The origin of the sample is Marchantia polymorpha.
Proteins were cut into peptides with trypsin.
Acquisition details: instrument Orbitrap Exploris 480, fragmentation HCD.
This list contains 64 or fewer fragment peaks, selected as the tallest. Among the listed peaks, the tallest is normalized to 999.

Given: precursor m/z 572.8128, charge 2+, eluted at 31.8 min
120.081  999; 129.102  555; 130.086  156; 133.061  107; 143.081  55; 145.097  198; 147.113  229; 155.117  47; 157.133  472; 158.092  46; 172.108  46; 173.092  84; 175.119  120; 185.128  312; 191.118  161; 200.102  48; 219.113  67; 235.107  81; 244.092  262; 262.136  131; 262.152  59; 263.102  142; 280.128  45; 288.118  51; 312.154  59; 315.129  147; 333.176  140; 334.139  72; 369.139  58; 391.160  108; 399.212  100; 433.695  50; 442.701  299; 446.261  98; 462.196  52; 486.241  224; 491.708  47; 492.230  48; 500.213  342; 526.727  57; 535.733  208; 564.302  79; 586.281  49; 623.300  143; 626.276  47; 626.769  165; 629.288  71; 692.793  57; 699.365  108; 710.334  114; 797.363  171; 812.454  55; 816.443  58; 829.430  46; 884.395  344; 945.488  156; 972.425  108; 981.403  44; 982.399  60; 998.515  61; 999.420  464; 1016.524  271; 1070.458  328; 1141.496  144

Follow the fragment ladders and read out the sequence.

With a charge of 2+, the precursor at m/z 572.8128 amounts to 1143.611 Da as a neutral molecule.

y series, read from the C-terminus, beginning at water plus a proton (19.018):
y1 147.113: +128.095 = K
y2 262.136: +115.023 = D
y3 333.176: +71.040 = A
y4 446.261: +113.085 = L/I
y? 816.443: +370.182 = an unassigned stretch
y? 945.488: +129.045 = E
y? 1016.524: +71.036 = A
Taking the last y ion from MH+ leaves 128.09 = K

b ions in order from the N-terminus, measured from a proton (1.007):
b? 586.281: +585.274 = an unassigned stretch
b? 699.365: +113.084 = L/I
b? 812.454: +113.089 = L/I
b? 998.515: +186.061 = a gap (could be W, or A + D, or E + G, in either order)
Interval from the last b ion to the full peptide (MH+ less H2O): 128.09 = K

Joining the ladders at b 586.281 and y 816.443: 257.10 = a gap (could be A + W, or E + Q, in either order)

So far the sequence reads KAE<gap 257.10>LLADK, with masses in place of the unread parts. I and L are not distinguished.

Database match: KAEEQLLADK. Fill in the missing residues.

257.10 Da is EQ, whose residues add up to 257.101.
Its calculated mass is 1143.614 Da, and the precursor gives 1143.611.

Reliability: 0.99
Identified fragments: 147.11 = y1, 262.14 = y2, 333.18 = y3, 446.26 = y4, 816.44 = y7, 945.49 = y8, 1016.52 = y9, 586.28 = b5, 699.37 = b6, 812.45 = b7, 998.52 = b9, 129.10 = y1-H2O, 130.09 = y1-NH3, 312.15 = b3-NH3, 564.30 = prec-NH3^2